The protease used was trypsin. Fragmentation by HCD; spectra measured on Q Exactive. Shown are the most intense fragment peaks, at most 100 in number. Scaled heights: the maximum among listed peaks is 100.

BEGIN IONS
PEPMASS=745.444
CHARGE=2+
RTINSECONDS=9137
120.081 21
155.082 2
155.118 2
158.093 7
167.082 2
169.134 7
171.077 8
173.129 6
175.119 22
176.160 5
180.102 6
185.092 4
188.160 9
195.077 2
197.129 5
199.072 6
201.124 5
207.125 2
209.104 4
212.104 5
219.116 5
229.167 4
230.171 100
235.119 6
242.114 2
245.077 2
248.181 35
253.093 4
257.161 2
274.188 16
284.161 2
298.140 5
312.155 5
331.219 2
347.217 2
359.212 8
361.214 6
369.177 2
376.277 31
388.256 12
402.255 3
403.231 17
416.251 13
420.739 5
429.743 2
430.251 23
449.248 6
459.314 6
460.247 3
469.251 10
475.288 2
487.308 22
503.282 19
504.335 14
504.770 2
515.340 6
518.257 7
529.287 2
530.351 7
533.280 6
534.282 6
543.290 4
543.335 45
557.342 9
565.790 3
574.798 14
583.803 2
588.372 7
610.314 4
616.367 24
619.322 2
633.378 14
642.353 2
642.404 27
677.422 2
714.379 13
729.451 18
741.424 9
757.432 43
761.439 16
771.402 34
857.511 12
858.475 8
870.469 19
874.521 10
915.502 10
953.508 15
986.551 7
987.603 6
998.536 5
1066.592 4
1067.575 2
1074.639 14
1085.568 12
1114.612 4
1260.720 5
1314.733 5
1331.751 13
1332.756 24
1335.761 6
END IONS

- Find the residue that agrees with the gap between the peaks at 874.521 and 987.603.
  Here the gap is 113.082, a match for leucine or isoleucine (L/I) with its residue mass of 113.084.

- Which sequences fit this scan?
  (tmt)-WSLLQQ(deam)QK(tmt) (confidence 99%)

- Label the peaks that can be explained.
  230.171 -> cleaved tag | 376.277 -> y(1) | 388.256 -> a(1) | 416.251 -> b(1) | 475.288 -> a(2) | 487.308 -> y(2)-NH3 | 503.282 -> b(2) | 504.335 -> y(2) | 588.372 -> a(3) | 616.367 -> b(3) | 633.378 -> y(3) | 729.451 -> b(4) | 761.439 -> y(4) | 857.511 -> b(5) | 874.521 -> y(5) | 986.551 -> b(6) | 987.603 -> y(6) | 1074.639 -> y(7) | 1114.612 -> b(7)